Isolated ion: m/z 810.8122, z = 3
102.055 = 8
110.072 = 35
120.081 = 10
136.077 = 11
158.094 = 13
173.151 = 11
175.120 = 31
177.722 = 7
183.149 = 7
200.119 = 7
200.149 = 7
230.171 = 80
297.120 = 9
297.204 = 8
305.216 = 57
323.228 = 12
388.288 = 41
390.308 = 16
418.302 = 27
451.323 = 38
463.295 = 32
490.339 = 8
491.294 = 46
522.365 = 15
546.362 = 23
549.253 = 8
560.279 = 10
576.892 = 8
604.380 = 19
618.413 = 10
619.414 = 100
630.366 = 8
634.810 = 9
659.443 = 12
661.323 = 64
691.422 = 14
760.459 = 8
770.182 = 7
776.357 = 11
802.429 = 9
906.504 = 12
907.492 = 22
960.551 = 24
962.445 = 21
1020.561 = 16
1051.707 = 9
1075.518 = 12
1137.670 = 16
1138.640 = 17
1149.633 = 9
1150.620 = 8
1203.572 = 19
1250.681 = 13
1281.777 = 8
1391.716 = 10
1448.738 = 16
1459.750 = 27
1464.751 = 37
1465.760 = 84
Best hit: [+304.2071]-WLSSEIEETK[+304.2071]PAK[+304.2071] - 99%
Formula: C92[13C]21H183N19[15N]6O32 | Theoretical neutral mass: 2429.3988 Da | Intensity explained: 34% | Bond coverage: 11 of 12 | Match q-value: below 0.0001 | Stretches of unproven order: S4-E5
Fragment assignments:
102.055 E immonium
305.216 whole tag
451.323 y1
463.295 a1
491.294 b1
522.365 y2
576.892 y5^2
604.380 b2
619.414 y3
691.422 b3
760.459 int(ETK[+304.2071]P)
906.504 b10^2
907.492 b5
1020.561 b6
1051.707 y4
1149.633 b7
1281.777 y6

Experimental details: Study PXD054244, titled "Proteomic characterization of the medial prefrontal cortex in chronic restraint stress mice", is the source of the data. Species: Mus musculus. The sample: material: medial prefrontal cortex. Proteolysis: trypsin. Instrument used: Orbitrap Fusion Lumos.